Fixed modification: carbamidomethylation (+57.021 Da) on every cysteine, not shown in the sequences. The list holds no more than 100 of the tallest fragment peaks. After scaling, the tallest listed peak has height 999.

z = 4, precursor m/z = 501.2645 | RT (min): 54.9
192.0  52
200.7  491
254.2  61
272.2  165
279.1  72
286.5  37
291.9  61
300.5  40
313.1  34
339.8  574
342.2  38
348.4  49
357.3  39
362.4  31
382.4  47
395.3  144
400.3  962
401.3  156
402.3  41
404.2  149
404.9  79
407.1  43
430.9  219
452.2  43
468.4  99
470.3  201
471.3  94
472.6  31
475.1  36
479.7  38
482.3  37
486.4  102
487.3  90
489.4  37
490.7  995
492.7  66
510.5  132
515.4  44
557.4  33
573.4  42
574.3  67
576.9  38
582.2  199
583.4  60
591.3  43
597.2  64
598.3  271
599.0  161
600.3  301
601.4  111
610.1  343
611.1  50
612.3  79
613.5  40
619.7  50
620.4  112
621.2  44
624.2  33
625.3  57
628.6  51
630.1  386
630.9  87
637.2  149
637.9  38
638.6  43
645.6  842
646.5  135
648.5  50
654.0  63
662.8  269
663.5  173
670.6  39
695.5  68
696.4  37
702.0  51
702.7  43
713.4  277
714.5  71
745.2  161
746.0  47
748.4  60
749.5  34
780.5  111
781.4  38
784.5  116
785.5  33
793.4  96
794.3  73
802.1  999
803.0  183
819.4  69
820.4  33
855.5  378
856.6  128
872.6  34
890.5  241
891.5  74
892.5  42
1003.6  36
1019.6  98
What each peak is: 200.7 = y3++ | 339.8 = y5++ | 400.3 = y3 | 401.3 = y3 13C | 404.2 = y6++ | 430.9 = y11+++ | 468.4 = y12+++ | 510.5 = y8++ | 515.4 = y4 | 574.3 = y9++ | 582.2 = b5-H2O | 598.3 = b11++ | 600.3 = b5 | 601.4 = b5 13C | 610.1 = y10++ | 630.1 = y16+++ | 645.6 = y11++ | 662.8 = b12++ | 695.5 = b6-H2O | 713.4 = b6 | 714.5 = b6 13C | 784.5 = b7 | 785.5 = b7 13C | 802.1 = b14++ | 855.5 = b8 | 856.6 = b8 13C | 1019.6 = y8
Ranked matches:
- (+43.01)-AVRETLAAKPDEYDPRK - 85%
- another sequence or form - 15%
Modifications: carbamylation on the N-terminus | Calculated mass: 2001.0280 Da | Precursor error: +0.5 ppm | Intensity explained: 56% | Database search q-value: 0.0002 | Protein match: Probable fructose-bisphosphate aldolase (fbaA, P13243) | Position in protein: 243-259 | Organism: Bacillus subtilis | Measured neutral mass: 2001.029 Da

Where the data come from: Source species: Bacillus subtilis subsp. subtilis str. 168. Sample details: strain: 168 trp+; material: cells; extract: Lys-C digest; method: LTQ Orbitrap Elite, CID. Fragmented using CID. The fragment scans are low resolution (about ±0.5 m/z).